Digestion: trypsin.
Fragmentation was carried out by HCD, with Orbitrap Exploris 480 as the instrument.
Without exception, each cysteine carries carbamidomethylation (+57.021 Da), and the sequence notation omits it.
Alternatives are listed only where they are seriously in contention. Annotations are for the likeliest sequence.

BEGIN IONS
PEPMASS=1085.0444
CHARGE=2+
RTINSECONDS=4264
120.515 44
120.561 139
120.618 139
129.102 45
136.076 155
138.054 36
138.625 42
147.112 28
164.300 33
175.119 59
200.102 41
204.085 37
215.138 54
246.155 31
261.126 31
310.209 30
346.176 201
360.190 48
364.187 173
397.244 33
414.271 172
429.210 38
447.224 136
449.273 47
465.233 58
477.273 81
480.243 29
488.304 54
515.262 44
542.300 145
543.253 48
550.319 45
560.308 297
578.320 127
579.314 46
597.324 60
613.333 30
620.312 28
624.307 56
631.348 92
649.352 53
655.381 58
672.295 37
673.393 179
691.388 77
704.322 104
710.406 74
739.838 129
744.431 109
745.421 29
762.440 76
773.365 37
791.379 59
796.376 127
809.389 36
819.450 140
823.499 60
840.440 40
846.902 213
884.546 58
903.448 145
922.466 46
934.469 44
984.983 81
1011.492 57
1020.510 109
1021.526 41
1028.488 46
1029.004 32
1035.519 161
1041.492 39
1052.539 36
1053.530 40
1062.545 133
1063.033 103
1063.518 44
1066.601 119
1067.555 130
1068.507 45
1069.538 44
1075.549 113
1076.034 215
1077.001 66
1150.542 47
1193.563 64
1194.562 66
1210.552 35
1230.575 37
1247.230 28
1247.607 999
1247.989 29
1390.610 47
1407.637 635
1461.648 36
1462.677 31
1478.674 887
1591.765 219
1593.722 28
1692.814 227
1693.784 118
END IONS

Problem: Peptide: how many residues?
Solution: Residues: 19.

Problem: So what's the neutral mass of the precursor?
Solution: 2168.074 Da = 2 × (m/z − 1.00728).

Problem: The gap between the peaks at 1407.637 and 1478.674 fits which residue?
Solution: Observed 71.037, residue mass 71.037, matched to alanine (A).

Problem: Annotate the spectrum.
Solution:
y1+ 175.119
y2+ 246.155
y5+ 620.312
y7+ 819.450
y8+ 934.469
y9+ 1035.519
y10+ 1150.542
y11+ 1247.607
y11++ 624.307
y12+ 1407.637
y12++ 704.322
y13+ 1478.674
y13++ 739.838
y14+ 1591.765
y14++ 796.376
y15+ 1692.814
y15++ 846.902
y16++ 903.448
y17++ 984.983
y18++ 1028.488
b3+ 364.187
b4+ 477.273
b5+ 578.320
b7+ 762.440
b8+ 922.466
y11-NH3+ 1230.575
y12-NH3+ 1390.610
y13-NH3+ 1461.648
b3-H2O+ 346.176
b5-H2O+ 560.308
b6-H2O+ 673.393
b7-H2O+ 744.431
a4+ 449.273
precursor-H2O++ 1076.034
int(LT) 215.138
int(SYLT) 465.233
imm(Y) 136.076

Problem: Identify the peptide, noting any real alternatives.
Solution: LSYLTIACPDTDKACTIAR
How sure: probable